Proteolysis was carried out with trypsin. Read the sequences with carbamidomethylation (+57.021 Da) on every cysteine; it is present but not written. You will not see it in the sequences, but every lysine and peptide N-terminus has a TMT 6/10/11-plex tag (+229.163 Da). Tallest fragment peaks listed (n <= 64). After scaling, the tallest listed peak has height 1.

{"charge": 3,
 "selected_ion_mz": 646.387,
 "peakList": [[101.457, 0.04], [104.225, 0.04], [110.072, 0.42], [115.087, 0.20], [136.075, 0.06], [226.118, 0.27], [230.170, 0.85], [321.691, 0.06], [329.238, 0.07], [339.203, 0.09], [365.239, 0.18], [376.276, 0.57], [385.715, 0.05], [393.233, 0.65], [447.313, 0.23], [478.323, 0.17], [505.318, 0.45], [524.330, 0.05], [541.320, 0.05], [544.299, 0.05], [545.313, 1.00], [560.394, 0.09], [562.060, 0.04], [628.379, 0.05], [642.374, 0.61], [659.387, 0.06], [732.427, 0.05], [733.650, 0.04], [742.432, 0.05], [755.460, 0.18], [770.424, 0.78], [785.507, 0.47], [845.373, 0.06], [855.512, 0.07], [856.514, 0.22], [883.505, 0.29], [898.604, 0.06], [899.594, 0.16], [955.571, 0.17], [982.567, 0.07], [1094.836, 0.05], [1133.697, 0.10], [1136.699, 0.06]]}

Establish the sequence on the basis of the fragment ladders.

The precursor's neutral mass is 1936.139 Da, given m/z 646.387 and charge 3+.

y fragments, read from the C-terminus, starting with one water and one proton (19.018):
y1 376.276: +357.258 = K(+229.16)
y2 505.318: +129.042 = E
y4 755.460: +250.142 = tentatively H + L/I, order unknown
y5 856.514: +101.054 = T
y6 955.571: +99.057 = V
The whole peptide (MH+) lies 981.58 above the last y ion, matching unidentified residues

The b ladder begins at 1.007 (a proton) and is read from the N-terminus:
b1 329.238: +328.231 = V with the terminal +229.16
b3 545.313: +216.075 = tentatively D + T, or E + S, order unknown
b4 642.374: +97.061 = P
b5 770.424: +128.050 = Q
b6 883.505: +113.081 = L/I
b7 982.567: +99.062 = V

Combined: V[216.075]PQLVVT[250.142]EK. These steps give only the mass of each gap. Any L could be I.

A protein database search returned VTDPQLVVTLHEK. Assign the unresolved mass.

TD weighs 216.075, for the gap of 216.075.
LH weighs 250.143, for the gap of 250.142.
The whole peptide comes to 1936.140 Da, against 1936.139 measured.

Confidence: 99%
Ion assignments: 110.072 is immonium H, 226.118 is internal PQ, 230.170 is intact tag, 321.691 is y3 2+, 329.238 is b1, 339.203 is internal PQL, 376.276 is y1, 505.318 is y2, 545.313 is b3, 642.374 is b4, 742.432 is a5, 755.460 is y4, 770.424 is b5, 855.512 is a6, 856.514 is y5, 883.505 is b6, 955.571 is y6, 982.567 is b7